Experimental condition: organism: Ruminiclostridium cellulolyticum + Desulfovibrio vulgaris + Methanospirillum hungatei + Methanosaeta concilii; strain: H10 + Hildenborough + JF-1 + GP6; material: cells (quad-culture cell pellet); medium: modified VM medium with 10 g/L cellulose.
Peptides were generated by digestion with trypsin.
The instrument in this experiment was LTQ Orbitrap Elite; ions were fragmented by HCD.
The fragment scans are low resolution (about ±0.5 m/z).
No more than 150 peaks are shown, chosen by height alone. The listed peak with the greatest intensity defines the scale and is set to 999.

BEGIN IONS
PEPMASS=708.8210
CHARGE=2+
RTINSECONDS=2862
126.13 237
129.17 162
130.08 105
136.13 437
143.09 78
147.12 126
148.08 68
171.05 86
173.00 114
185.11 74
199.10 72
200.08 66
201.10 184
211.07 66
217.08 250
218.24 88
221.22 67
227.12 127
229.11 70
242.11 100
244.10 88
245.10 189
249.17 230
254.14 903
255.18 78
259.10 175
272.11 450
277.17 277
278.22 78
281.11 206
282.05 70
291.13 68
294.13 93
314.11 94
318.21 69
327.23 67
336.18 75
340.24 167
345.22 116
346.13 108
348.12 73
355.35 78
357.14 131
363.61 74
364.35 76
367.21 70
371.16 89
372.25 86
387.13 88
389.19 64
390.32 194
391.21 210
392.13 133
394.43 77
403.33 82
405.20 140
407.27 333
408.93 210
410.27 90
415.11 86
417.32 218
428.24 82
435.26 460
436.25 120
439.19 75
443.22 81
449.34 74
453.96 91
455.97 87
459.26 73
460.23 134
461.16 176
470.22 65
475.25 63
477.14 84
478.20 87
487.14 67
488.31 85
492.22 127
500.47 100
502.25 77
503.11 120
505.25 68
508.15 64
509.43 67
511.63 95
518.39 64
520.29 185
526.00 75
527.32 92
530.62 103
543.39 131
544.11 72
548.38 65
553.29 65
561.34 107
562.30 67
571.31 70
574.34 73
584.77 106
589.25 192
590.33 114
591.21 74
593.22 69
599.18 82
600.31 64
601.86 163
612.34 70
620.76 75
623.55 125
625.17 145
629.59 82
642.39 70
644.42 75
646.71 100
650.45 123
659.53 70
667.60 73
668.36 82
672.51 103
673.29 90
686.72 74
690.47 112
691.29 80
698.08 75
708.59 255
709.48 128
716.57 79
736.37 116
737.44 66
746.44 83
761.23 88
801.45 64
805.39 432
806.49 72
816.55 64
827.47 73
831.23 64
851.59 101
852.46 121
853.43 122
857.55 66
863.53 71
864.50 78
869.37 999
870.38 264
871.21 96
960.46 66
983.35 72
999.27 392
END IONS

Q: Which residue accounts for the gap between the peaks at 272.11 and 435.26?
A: That is a gap of 163.15, so it matches tyrosine (Y) (residue mass 163.06).

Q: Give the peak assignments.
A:
- y2, 281.11
- y5, 625.17
- y7, 869.37
- b3, 272.11
- b4, 435.26
- b5, 548.38
- b3-H2O, 254.14
- b4-H2O, 417.32
- a3, 244.10
- a4, 407.27
- a5, 520.29
- imm. Y, 136.13
- b4 isotope, 436.25
- y7 isotope, 870.38

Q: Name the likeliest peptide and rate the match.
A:
#1 ASIYIPFSEQM[Oxidation]D, confident

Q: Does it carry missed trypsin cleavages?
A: None were missed.

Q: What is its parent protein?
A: SLH domain-containing protein (Ccel_3398, B8I1Q1, Ruminiclostridium cellulolyticum), residues 672 to 683.